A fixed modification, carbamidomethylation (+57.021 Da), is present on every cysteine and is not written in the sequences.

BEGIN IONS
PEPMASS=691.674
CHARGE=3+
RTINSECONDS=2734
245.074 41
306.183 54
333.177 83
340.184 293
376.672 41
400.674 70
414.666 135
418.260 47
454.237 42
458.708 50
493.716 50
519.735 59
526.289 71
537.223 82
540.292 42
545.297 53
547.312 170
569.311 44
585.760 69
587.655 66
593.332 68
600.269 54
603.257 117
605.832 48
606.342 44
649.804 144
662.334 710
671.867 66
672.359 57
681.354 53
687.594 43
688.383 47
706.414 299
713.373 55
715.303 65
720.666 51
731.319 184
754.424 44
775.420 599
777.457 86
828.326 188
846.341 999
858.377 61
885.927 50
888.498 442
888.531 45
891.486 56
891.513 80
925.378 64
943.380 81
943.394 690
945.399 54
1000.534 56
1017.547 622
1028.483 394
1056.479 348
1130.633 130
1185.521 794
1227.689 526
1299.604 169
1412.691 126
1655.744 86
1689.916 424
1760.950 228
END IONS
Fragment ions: 846.34 = b7 | 1185.52 = b10 | 662.33 = y6 | 943.39 = b8 | 1017.55 = y9 | 775.42 = y7 | 1227.69 = y11 | 888.50 = y8 | 1028.48 = a9 | 1056.48 = b9 | 828.33 = b7-H2O | 731.32 = b6 | 547.31 = y5 | 649.80 = b11^2 | 414.67 = b7-H2O^2 | 1130.63 = y10 | 603.26 = b5 | 1655.74 = b14 | 671.87 = y12^2 | 925.38 = b8-H2O | 519.74 = b9-H2O^2 | 1000.53 = y9-NH3 | 605.83 = y11-NH3^2 | 418.26 = y4
Proposed peptides:
1. MDREAQDPIELLDEIASK (0.99)
Molecular formula: C87H145N23O33S | Calculated mass: 2072.0096 Da | Explained intensity: 69% | Backbone bonds with an ion: 10 of 17 | Taxon: Caulobacter vibrioides | Precursor neutral mass: 2072.000 Da | Order not fixed by the main ion series: M1-A5, I15-K18
Likely co-fragmented peptide: VHPSLVPLDHPLAQAGGALNALFIEGK, 4+, precursor 691.88. Ions: 333.18 = y3 | 593.33 = y5 | 706.41 = y6 | 1689.92 = b17 | 1760.95 = b18

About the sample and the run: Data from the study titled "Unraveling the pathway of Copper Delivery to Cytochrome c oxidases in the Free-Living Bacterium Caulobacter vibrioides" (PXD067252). Organism: Caulobacter vibrioides NA1000. Digested with trypsin. The instrument in this experiment was timsTOF Pro.